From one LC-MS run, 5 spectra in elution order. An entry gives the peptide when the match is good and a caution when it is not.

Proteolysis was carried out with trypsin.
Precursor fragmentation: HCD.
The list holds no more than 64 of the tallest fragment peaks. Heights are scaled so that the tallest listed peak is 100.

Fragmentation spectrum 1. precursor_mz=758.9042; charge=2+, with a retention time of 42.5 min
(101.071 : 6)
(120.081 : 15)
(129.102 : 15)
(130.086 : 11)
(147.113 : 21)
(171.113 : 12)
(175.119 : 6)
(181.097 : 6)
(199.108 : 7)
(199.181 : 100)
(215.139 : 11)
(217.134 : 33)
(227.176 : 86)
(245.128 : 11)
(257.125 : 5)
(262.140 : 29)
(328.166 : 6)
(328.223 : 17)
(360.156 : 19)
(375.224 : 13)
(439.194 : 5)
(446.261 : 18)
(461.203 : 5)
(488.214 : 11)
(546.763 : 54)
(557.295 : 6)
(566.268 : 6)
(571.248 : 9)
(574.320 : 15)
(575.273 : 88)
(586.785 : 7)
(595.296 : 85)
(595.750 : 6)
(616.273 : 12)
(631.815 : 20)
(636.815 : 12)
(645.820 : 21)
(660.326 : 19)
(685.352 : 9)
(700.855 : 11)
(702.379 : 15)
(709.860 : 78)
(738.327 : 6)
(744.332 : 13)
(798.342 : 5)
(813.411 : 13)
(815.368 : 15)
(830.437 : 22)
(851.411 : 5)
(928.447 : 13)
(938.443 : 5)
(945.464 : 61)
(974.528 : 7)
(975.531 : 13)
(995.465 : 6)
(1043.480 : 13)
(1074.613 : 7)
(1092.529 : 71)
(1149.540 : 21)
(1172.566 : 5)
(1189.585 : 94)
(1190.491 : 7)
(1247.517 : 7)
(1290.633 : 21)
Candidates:
* LLTPFDQQQALDK: secure, 99%
PTMs: none
Molecular formula: C68H109N17O22
Mass error: +0.4 ppm
Annotation:
(101.071 : 6) Q immonium
(120.081 : 15) F immonium
(129.102 : 15) y1-H2O
(130.086 : 11) y1-NH3
(147.113 : 21) y1
(171.113 : 12) TP-CO internal
(175.119 : 6) n/a
(181.097 : 6) TP-H2O internal
(199.108 : 7) TP internal
(199.181 : 100) a2
(215.139 : 11) LT internal
(217.134 : 33) PF-CO internal
(227.176 : 86) b2
(245.128 : 11) PF internal
(257.125 : 5) QQ internal
(262.140 : 29) y2
(328.166 : 6) n/a
(328.223 : 17) b3
(360.156 : 19) PFD internal
(375.224 : 13) y3
(439.194 : 5) n/a
(446.261 : 18) y4
(461.203 : 5) TPFD internal
(488.214 : 11) PFDQ internal
(546.763 : 54) n/a
(557.295 : 6) y5-NH3
(566.268 : 6) n/a
(571.248 : 9) n/a
(574.320 : 15) y5
(575.273 : 88) n/a
(586.785 : 7) y10-NH3++
(595.296 : 85) y10++
(595.750 : 6) n/a
(616.273 : 12) PFDQQ internal
(631.815 : 20) n/a
(636.815 : 12) y11-H2O++
(645.820 : 21) y11++
(660.326 : 19) n/a
(685.352 : 9) y6-NH3
(700.855 : 11) n/a
(702.379 : 15) y6
(709.860 : 78) n/a
(738.327 : 6) n/a
(744.332 : 13) PFDQQQ internal
(798.342 : 5) n/a
(813.411 : 13) y7-NH3
(815.368 : 15) n/a
(830.437 : 22) y7
(851.411 : 5) n/a
(928.447 : 13) n/a
(938.443 : 5) n/a
(945.464 : 61) y8
(974.528 : 7) n/a
(975.531 : 13) n/a
(995.465 : 6) n/a
(1043.480 : 13) n/a
(1074.613 : 7) n/a
(1092.529 : 71) y9
(1149.540 : 21) n/a
(1172.566 : 5) y10-NH3
(1189.585 : 94) y10
(1190.491 : 7) n/a
(1247.517 : 7) n/a
(1290.633 : 21) y11

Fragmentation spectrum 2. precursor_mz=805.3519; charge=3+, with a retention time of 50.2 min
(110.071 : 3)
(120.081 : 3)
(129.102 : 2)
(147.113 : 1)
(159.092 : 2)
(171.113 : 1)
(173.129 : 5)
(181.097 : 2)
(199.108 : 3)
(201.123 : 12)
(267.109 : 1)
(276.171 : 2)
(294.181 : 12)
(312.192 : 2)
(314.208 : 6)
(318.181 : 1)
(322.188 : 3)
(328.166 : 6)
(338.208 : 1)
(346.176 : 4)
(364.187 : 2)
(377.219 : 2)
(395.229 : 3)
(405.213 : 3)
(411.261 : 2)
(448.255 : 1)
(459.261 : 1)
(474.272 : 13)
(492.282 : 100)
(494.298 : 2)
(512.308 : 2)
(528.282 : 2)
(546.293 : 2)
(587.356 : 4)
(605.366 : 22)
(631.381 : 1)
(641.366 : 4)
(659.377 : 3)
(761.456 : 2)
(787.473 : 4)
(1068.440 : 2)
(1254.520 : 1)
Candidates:
* HEQTETFSSLWSEYHDDFR: uncertain, 60%
Annotation:
(110.071 : 3) H immonium
(120.081 : 3) F immonium
(129.102 : 2) n/a
(147.113 : 1) n/a
(159.092 : 2) W immonium
(171.113 : 1) n/a
(173.129 : 5) n/a
(181.097 : 2) n/a
(199.108 : 3) n/a
(201.123 : 12) n/a
(267.109 : 1) b2
(276.171 : 2) n/a
(294.181 : 12) n/a
(312.192 : 2) n/a
(314.208 : 6) n/a
(318.181 : 1) n/a
(322.188 : 3) y2
(328.166 : 6) n/a
(338.208 : 1) n/a
(346.176 : 4) n/a
(364.187 : 2) n/a
(377.219 : 2) n/a
(395.229 : 3) n/a
(405.213 : 3) n/a
(411.261 : 2) n/a
(448.255 : 1) n/a
(459.261 : 1) n/a
(474.272 : 13) n/a
(492.282 : 100) n/a
(494.298 : 2) n/a
(512.308 : 2) n/a
(528.282 : 2) n/a
(546.293 : 2) n/a
(587.356 : 4) n/a
(605.366 : 22) n/a
(631.381 : 1) n/a
(641.366 : 4) n/a
(659.377 : 3) n/a
(761.456 : 2) n/a
(787.473 : 4) n/a
(1068.440 : 2) y8
(1254.520 : 1) y9

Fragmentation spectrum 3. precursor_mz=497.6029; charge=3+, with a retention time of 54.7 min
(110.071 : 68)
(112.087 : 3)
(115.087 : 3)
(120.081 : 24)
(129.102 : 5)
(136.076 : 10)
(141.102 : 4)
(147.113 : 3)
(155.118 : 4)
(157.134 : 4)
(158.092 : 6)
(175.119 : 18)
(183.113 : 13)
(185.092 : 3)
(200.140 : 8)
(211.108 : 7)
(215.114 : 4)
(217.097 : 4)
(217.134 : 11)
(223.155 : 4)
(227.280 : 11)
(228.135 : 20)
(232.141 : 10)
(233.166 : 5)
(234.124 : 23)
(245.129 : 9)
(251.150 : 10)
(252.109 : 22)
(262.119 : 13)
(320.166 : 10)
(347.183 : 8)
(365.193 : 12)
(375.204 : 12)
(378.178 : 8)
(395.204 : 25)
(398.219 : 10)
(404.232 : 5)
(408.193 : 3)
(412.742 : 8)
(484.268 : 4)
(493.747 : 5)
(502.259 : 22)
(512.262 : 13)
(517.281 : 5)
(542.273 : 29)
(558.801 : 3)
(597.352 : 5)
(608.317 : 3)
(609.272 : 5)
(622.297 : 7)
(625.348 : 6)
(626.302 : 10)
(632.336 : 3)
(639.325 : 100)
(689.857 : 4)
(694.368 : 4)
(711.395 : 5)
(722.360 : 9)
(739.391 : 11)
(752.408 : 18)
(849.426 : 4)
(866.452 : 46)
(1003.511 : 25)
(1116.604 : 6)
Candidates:
* INFLHNLPFYGR: secure, 99%
PTMs: none
Molecular formula: C72H103N19O16
Mass error: +2.6 ppm
Annotation:
(110.071 : 68) H immonium
(112.087 : 3) R-NH3 immonium
(115.087 : 3) n/a
(120.081 : 24) F immonium
(129.102 : 5) n/a
(136.076 : 10) Y immonium
(141.102 : 4) n/a
(147.113 : 3) n/a
(155.118 : 4) n/a
(157.134 : 4) n/a
(158.092 : 6) y1-NH3
(175.119 : 18) y1
(183.113 : 13) n/a
(185.092 : 3) n/a
(200.140 : 8) a2
(211.108 : 7) b2-NH3
(215.114 : 4) y2-NH3
(217.097 : 4) n/a
(217.134 : 11) PF-CO internal
(223.155 : 4) LH-CO internal
(227.280 : 11) n/a
(228.135 : 20) b2
(232.141 : 10) y2
(233.166 : 5) n/a
(234.124 : 23) NF-CO internal
(245.129 : 9) PF internal
(251.150 : 10) LH internal
(252.109 : 22) HN internal
(262.119 : 13) NF internal
(320.166 : 10) y5++
(347.183 : 8) n/a
(365.193 : 12) LHN internal
(375.204 : 12) b3
(378.178 : 8) y3-NH3
(395.204 : 25) y3
(398.219 : 10) FLH internal
(404.232 : 5) n/a
(408.193 : 3) PFY internal
(412.742 : 8) n/a
(484.268 : 4) n/a
(493.747 : 5) y8-NH3++
(502.259 : 22) y8++
(512.262 : 13) NFLH internal
(517.281 : 5) n/a
(542.273 : 29) y4
(558.801 : 3) y9++
(597.352 : 5) a5
(608.317 : 3) b5-NH3
(609.272 : 5) n/a
(622.297 : 7) y5-NH3
(625.348 : 6) b5
(626.302 : 10) n/a
(632.336 : 3) y10++
(639.325 : 100) y5
(689.857 : 4) n/a
(694.368 : 4) n/a
(711.395 : 5) a6
(722.360 : 9) b6-NH3
(739.391 : 11) b6
(752.408 : 18) y6
(849.426 : 4) y7-NH3
(866.452 : 46) y7
(1003.511 : 25) y8
(1116.604 : 6) y9

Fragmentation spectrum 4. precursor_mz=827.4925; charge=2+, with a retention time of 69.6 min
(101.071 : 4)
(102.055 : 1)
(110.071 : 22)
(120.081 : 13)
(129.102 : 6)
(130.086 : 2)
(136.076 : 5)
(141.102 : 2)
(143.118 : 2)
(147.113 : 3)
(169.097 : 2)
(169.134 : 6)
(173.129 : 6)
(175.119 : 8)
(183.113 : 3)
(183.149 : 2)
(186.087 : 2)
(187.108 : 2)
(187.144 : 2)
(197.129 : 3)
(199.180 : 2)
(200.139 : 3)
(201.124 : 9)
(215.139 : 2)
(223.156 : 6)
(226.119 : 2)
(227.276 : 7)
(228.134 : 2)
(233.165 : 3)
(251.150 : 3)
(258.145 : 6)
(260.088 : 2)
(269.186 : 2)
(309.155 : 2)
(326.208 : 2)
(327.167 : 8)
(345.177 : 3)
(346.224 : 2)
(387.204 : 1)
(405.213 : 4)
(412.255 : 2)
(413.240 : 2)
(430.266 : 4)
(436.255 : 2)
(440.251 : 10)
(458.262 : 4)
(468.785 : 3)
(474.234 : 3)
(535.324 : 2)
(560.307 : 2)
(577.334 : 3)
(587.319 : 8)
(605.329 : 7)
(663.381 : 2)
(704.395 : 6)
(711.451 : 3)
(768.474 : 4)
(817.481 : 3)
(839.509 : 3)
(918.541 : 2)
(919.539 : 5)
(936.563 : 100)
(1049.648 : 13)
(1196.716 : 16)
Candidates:
* SLSGLFIPAGPIVQVR: secure, 98%
PTMs: none
Molecular formula: C77H128N20O20
Mass error: +5.5 ppm
Annotation:
(101.071 : 4) Q immonium
(102.055 : 1) n/a
(110.071 : 22) n/a
(120.081 : 13) F immonium
(129.102 : 6) n/a
(130.086 : 2) n/a
(136.076 : 5) n/a
(141.102 : 2) PA-CO internal
(143.118 : 2) n/a
(147.113 : 3) n/a
(169.097 : 2) PA internal
(169.134 : 6) n/a
(173.129 : 6) a2
(175.119 : 8) y1
(183.113 : 3) b2-H2O
(183.149 : 2) n/a
(186.087 : 2) n/a
(187.108 : 2) n/a
(187.144 : 2) n/a
(197.129 : 3) n/a
(199.180 : 2) n/a
(200.139 : 3) VQ-CO internal
(201.124 : 9) b2
(215.139 : 2) n/a
(223.156 : 6) n/a
(226.119 : 2) PAG internal
(227.276 : 7) n/a
(228.134 : 2) VQ internal
(233.165 : 3) n/a
(251.150 : 3) n/a
(258.145 : 6) LSG internal
(260.088 : 2) n/a
(269.186 : 2) n/a
(309.155 : 2) n/a
(326.208 : 2) n/a
(327.167 : 8) b4-H2O
(345.177 : 3) b4
(346.224 : 2) n/a
(387.204 : 1) n/a
(405.213 : 4) SGLF internal
(412.255 : 2) n/a
(413.240 : 2) n/a
(430.266 : 4) a5
(436.255 : 2) PAGPI internal
(440.251 : 10) b5-H2O
(458.262 : 4) b5
(468.785 : 3) y9++
(474.234 : 3) n/a
(535.324 : 2) PAGPIV internal
(560.307 : 2) n/a
(577.334 : 3) a6
(587.319 : 8) b6-H2O
(605.329 : 7) b6
(663.381 : 2) n/a
(704.395 : 6) n/a
(711.451 : 3) y6
(768.474 : 4) y7
(817.481 : 3) n/a
(839.509 : 3) y8
(918.541 : 2) n/a
(919.539 : 5) y9-NH3
(936.563 : 100) y9
(1049.648 : 13) y10
(1196.716 : 16) y11

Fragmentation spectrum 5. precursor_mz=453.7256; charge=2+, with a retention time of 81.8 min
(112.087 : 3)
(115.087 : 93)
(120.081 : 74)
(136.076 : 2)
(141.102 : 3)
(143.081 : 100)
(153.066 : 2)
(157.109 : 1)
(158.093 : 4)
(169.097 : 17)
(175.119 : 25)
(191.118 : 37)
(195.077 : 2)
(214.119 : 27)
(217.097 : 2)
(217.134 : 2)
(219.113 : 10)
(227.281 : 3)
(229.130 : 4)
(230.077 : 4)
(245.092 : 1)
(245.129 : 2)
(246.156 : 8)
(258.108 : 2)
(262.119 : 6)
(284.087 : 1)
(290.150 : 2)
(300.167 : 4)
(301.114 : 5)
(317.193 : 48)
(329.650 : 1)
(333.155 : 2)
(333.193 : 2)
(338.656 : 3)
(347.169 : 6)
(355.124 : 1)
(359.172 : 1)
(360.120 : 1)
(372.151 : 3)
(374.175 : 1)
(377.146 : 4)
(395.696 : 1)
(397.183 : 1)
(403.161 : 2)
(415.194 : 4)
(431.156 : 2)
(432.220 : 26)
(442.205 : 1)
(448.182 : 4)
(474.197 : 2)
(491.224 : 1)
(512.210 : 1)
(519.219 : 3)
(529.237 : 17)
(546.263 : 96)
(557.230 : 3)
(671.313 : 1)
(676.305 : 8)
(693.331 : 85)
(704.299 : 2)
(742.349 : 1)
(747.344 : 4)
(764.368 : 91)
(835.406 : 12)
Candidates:
* AAAFNDAAR: secure, 99%
PTMs: none
Molecular formula: C38H59N13O13
Mass error: +1.2 ppm
Annotation:
(112.087 : 3) R-NH3 immonium
(115.087 : 93) a2
(120.081 : 74) F immonium
(136.076 : 2) n/a
(141.102 : 3) n/a
(143.081 : 100) b2
(153.066 : 2) n/a
(157.109 : 1) y1-H2O
(158.093 : 4) y1-NH3
(169.097 : 17) n/a
(175.119 : 25) y1
(191.118 : 37) AF-CO internal
(195.077 : 2) n/a
(214.119 : 27) b3
(217.097 : 2) n/a
(217.134 : 2) n/a
(219.113 : 10) AF internal
(227.281 : 3) n/a
(229.130 : 4) y2-NH3
(230.077 : 4) ND internal
(245.092 : 1) n/a
(245.129 : 2) n/a
(246.156 : 8) y2
(258.108 : 2) DAA internal
(262.119 : 6) FN internal
(284.087 : 1) n/a
(290.150 : 2) AAF internal
(300.167 : 4) y3-NH3
(301.114 : 5) NDA internal
(317.193 : 48) y3
(329.650 : 1) n/a
(333.155 : 2) AFN internal
(333.193 : 2) n/a
(338.656 : 3) y6-NH3++
(347.169 : 6) y6++
(355.124 : 1) n/a
(359.172 : 1) n/a
(360.120 : 1) n/a
(372.151 : 3) NDAA internal
(374.175 : 1) y7-NH3++
(377.146 : 4) FND internal
(395.696 : 1) n/a
(397.183 : 1) n/a
(403.161 : 2) n/a
(415.194 : 4) y4-NH3
(431.156 : 2) n/a
(432.220 : 26) y4
(442.205 : 1) n/a
(448.182 : 4) AFND internal
(474.197 : 2) n/a
(491.224 : 1) n/a
(512.210 : 1) n/a
(519.219 : 3) n/a
(529.237 : 17) y5-NH3
(546.263 : 96) y5
(557.230 : 3) n/a
(671.313 : 1) n/a
(676.305 : 8) y6-NH3
(693.331 : 85) y6
(704.299 : 2) n/a
(742.349 : 1) n/a
(747.344 : 4) y7-NH3
(764.368 : 91) y7
(835.406 : 12) y8